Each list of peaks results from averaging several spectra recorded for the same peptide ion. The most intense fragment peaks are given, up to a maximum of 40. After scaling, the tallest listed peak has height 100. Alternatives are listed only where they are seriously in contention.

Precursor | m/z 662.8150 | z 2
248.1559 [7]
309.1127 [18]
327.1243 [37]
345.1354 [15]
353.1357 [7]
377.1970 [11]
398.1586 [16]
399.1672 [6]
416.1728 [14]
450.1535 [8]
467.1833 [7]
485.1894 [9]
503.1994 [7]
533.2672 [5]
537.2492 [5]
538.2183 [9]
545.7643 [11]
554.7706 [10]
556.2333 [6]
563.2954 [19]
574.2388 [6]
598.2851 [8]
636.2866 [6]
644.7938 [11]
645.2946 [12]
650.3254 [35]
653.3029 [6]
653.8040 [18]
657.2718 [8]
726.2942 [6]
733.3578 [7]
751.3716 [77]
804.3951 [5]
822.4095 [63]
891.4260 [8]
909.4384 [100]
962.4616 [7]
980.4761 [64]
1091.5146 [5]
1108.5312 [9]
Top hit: ESQASATSSVETK (high, 99%)
Elemental formula: C52H89N15O25; Theoretical neutral mass: 1323.6154 Da; Share of listed intensity explained: 85%; Bonds covered: 10 of 12; Residues the ladder does not order: S9-V10, T12-K13
Labelled peaks: y2 248.1559 | b3-H2O 327.1243 | b3 345.1354 | y3 377.1970 | b4-H2O 398.1586 | b4-H2O 13C 399.1672 | b4 416.1728 | b5-H2O 485.1894 | b5 503.1994 | y11-H2O++ 545.7643 | y11++ 554.7706 | b6-H2O 556.2333 | y5 563.2954 | b6 574.2388 | y12++ 598.2851 | y6 650.3254 | prec-H2O++ 653.8040 | b7-H2O 657.2718 | y7-H2O 733.3578 | y7 751.3716 | y8-H2O 804.3951 | y8 822.4095 | y9-H2O 891.4260 | y9 909.4384 | y10-H2O 962.4616 | y10 980.4761 | y11-NH3 1091.5146 | y11 1108.5312

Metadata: The origin of the sample is Zea mays. MS2 fragmentation method: CID.